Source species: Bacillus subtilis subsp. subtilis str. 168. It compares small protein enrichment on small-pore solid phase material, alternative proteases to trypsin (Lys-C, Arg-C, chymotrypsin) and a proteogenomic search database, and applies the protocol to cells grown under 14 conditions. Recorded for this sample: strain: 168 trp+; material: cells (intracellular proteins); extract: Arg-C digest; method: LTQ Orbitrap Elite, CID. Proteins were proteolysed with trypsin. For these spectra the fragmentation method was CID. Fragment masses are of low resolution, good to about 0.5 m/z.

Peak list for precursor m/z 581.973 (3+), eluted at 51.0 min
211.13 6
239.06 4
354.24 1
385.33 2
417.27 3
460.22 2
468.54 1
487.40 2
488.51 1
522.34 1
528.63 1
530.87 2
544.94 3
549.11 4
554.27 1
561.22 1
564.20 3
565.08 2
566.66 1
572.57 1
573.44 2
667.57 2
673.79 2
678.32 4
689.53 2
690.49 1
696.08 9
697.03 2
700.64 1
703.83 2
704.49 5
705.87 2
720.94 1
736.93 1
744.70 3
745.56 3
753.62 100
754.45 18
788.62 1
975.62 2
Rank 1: [+26.0157]-VIDGNNGLFVAMPSKR
Confidence in the match: good
Lower-ranked matches: nothing close
Calculated mass: 1742.9138 Da; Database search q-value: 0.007; Protein match: Putative septation protein SpoVG (spoVG, P28015); Protein positions: 36-51; Residues whose order the peaks leave open: V1-I2, G4-V10, A11-M12, P13-R16
Ions assigned:
  487.40 y4
  689.53 y6
  696.08 y13(2+)
  753.62 y14(2+)
  239.06 b2
  211.13 a2
  690.49 y6 iso1